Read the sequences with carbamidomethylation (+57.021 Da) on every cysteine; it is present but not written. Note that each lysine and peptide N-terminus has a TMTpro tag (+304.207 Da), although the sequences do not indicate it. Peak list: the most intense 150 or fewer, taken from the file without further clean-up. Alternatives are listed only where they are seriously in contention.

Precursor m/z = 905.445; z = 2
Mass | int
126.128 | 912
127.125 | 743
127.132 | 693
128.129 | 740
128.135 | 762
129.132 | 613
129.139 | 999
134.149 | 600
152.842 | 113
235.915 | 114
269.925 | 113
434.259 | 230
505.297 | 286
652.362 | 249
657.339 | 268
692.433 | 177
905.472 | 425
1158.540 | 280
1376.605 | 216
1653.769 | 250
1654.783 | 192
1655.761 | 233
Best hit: EAFPMGSESGPPSGR (confidence 90%)
Modifications: only the fixed ones | Chemical formula: C71[13C]7H121N19[15N]2O26S | Theoretical neutral mass: 1808.8688 Da | Matched intensity: 82% | Cleavages seen: 4 of 14
Peak labels:
657.339,y(7)
1158.540,y(12)
1376.605,y(14) +AF
434.259,b(1) +E
505.297,b(2) +A
652.362,b(3) +F
126.128,reporter
127.125,reporter
127.132,reporter
128.129,reporter
128.135,reporter
129.132,reporter
129.139,reporter
134.149,reporter

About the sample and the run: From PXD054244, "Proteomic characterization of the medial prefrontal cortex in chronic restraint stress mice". Source species: Mus musculus. The sample: material: medial prefrontal cortex. Digestion: trypsin. Mass spectrometer used: Orbitrap Fusion Lumos.